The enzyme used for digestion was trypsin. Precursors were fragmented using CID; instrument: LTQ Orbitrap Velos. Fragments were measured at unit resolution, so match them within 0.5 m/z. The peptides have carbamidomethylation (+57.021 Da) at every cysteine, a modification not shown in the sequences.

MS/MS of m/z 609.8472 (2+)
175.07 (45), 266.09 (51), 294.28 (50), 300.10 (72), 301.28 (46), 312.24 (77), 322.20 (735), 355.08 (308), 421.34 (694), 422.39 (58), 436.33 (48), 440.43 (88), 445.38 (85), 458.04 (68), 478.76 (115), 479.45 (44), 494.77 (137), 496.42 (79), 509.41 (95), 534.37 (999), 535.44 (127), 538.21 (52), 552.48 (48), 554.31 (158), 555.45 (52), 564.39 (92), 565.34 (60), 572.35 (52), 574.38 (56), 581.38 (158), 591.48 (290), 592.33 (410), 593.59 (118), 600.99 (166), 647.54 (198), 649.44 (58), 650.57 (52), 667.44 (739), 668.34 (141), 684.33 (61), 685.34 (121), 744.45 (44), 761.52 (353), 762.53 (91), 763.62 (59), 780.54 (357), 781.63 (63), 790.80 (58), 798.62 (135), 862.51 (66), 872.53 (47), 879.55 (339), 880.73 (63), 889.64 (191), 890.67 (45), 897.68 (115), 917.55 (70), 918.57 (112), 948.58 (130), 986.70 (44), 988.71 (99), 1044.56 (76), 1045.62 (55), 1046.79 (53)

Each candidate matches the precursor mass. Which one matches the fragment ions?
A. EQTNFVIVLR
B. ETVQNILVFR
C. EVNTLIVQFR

B.

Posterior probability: 99%
Peak assignments: 175.07 [y1], 312.24 [b3-H2O], 322.20 [y2], 421.34 [y3], 422.39 [y3 isotope], 440.43 [b4-H2O], 445.38 [y7²⁺], 534.37 [y4], 535.44 [y4 isotope], 554.31 [b5-H2O], 572.35 [b5], 600.99 [precursor-H2O²⁺], 647.54 [y5], 667.44 [b6-H2O], 668.34 [b6-H2O isotope], 685.34 [b6], 744.45 [y6-NH3], 761.52 [y6], 762.53 [y6 isotope], 780.54 [b7-H2O], 798.62 [b7], 872.53 [y7-NH3], 879.55 [b8-H2O], 880.73 [b8-H2O isotope], 889.64 [y7], 890.67 [y7 isotope], 897.68 [b8], 988.71 [y8], 1044.56 [b9], 1045.62 [b9 isotope]